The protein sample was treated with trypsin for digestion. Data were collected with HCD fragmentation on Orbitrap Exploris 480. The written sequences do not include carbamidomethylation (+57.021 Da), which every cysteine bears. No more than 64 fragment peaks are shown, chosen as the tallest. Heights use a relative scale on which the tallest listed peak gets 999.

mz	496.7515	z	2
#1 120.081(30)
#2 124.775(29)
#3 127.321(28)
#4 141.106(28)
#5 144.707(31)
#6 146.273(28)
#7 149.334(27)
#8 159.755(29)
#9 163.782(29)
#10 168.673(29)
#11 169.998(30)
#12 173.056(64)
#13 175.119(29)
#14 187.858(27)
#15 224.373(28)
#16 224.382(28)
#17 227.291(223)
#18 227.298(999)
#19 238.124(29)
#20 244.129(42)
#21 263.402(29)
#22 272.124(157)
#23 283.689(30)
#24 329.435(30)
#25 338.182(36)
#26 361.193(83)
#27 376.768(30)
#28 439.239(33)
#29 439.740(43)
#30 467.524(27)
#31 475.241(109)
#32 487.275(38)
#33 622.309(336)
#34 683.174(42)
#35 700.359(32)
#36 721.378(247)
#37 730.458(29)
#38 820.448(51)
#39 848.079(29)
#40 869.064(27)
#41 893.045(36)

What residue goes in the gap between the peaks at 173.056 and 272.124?
The residue mass of valine (V) is 99.068, which matches the gap of 99.068.

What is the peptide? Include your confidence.
DGVVFHYR (0.99)

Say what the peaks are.
120.081 (F immonium) | 173.056 (b2) | 175.119 (y1) | 244.129 (a3) | 272.124 (b3) | 338.182 (y2) | 361.193 (y5 2+) | 439.239 (y7 2+) | 475.241 (y3) | 622.309 (y4) | 721.378 (y5) | 820.448 (y6)

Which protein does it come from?
Versican core protein (VCAN, P13611), residues 148 to 155.